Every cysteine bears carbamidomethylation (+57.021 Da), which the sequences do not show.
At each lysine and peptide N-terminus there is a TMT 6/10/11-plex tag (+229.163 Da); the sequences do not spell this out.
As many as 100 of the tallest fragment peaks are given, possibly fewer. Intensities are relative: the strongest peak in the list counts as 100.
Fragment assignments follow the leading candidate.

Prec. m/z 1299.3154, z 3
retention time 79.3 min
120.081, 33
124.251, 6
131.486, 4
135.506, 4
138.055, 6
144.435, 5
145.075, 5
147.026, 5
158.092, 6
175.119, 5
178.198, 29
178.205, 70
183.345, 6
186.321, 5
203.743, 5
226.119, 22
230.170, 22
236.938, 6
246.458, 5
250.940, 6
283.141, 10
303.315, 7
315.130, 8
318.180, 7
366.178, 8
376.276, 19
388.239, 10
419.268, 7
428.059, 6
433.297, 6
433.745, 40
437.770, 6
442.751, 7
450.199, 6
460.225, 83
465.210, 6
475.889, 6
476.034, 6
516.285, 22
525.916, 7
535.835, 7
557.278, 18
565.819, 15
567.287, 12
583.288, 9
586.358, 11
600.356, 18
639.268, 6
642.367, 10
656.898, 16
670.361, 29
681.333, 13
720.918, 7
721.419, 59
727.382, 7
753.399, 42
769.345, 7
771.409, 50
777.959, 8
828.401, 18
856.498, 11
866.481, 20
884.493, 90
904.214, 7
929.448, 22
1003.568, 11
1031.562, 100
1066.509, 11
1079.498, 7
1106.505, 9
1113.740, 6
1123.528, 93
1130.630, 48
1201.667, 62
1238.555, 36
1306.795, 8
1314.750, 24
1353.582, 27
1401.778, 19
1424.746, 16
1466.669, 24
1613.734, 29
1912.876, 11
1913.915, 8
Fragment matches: 175.119 y1 +R, 567.287 y4 +YQT, 681.333 y5 +N, 828.401 y6 +F, 929.448 y7 +T, 1066.509 y8 +H, 1123.528 y9 +G, 1238.555 y10 +D, 1353.582 y11 +D, 1466.669 y12 +L, 1613.734 y13 +F, 1912.876 y16 +GEL, 460.225 b2 +DD, 557.278 b3 +P, 670.361 b4 +I, 771.409 b5 +T, 884.493 b6 +L, 1031.562 b7 +F, 1130.630 b8 +V, 1201.667 b9 +A, 1314.750 b10 +L, 1401.778 b11 +S, 158.092 y1-NH3, 1106.505 y9-NH3, 753.399 b5-H2O, 866.481 b6-H2O, 642.367 a4, 856.498 a6, 1003.568 a7, 226.119 int PQ, 283.141 int PQG, 315.130 int QGE, 318.180 int FVA, 583.288 int PQGTAQ, 120.081 immonium F, 230.170 intact tag
Hits: {"DDPITLFVALSPQGTAQGELFLDDGHTFNYQTR": "confident, 99%"}
PTMs: only the fixed ones | Molecular formula: C172[13C]4H264N43[15N]O56 | Calculated mass: 3894.9267 Da | Share of listed intensity explained: 66% | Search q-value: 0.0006 | Protein's organism: Mus musculus | Observed mass: 3894.924 Da

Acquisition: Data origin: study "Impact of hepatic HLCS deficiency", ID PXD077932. Species of origin: Mus musculus. Sample details: run type: fraction series; material: liver; genotype: Hlcs floxed; time: 24 h fasted; tmt mix: eGFP-injected control and iCre-injected Hlcs liver knockout; fraction: 7. Digestion protease: trypsin. Setup: Orbitrap Fusion Lumos, HCD.